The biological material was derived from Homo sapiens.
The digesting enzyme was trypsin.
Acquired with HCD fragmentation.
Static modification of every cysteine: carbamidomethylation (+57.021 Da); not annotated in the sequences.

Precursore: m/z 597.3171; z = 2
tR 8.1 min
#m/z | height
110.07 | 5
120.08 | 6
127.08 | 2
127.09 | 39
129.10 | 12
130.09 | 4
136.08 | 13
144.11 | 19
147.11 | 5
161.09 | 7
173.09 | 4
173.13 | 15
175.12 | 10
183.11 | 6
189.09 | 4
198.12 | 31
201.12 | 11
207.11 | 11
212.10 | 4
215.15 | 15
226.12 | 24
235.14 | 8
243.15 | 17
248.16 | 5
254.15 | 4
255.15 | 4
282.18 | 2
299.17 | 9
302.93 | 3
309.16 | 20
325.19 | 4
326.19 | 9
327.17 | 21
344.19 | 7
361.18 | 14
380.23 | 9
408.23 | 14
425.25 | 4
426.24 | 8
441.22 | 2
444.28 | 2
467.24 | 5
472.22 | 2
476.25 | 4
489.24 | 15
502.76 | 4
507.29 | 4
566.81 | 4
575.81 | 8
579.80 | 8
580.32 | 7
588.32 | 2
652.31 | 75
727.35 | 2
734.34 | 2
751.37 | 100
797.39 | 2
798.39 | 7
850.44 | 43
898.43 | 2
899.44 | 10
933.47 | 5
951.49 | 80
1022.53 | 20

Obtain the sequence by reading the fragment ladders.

Converting the precursor at m/z 597.3171 (2+) to neutral mass gives 1192.620 Da.

y series, read from the C-terminus, starting from water plus a proton (19.018):
y1 175.12: +156.10 = R
y ion 361.18: +186.06 = perhaps W, or A + D, or E + G (order unknown)
y ion 489.24: +128.06 = Q
y ion 652.31: +163.07 = Y
y ion 751.37: +99.06 = V
y ion 850.44: +99.07 = V
y ion 951.49: +101.05 = T
y ion 1022.53: +71.04 = A
MH+ exceeds the last y ion by 171.10, corresponding to K with the terminal +43.01

b series from the N-terminal end, starting value H+ (1.007):
b2 243.15: +242.14 = perhaps E + L/I, or K + N (order unknown)
b3 344.19: +101.04 = T

Partial sequence: [Carbamyl]-KATVVYQ(186.06 Da)R.

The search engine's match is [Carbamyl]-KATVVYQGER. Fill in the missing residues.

186.06: GE, 186.064 by calculation
Whole peptide: calculated 1192.620 Da, measured 1192.620.

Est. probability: 98%
What each peak is: y1+ = 175.12 | y3+ = 361.18 | y4+ = 489.24 | y5+ = 652.31 | y6+ = 751.37 | y7+ = 850.44 | y8+ = 951.49 | y8++ = 476.25 | y9+ = 1022.53 | b2+ = 243.15 | b3+ = 344.19 | y8-H2O+ = 933.47 | y9-H2O++ = 502.76 | b2-NH3+ = 226.12 | b3-H2O+ = 326.19 | b3-NH3+ = 327.17 | b4-H2O+ = 425.25 | b4-NH3+ = 426.24 | b7-H2O++ = 408.23 | a1+ = 144.11 | a2+ = 215.15 | parent-H2O++ = 588.32 | int AT = 173.09 | int TV-CO = 173.13 | int TV-H2O = 183.11 | int TV = 201.12 | Y immonium = 136.08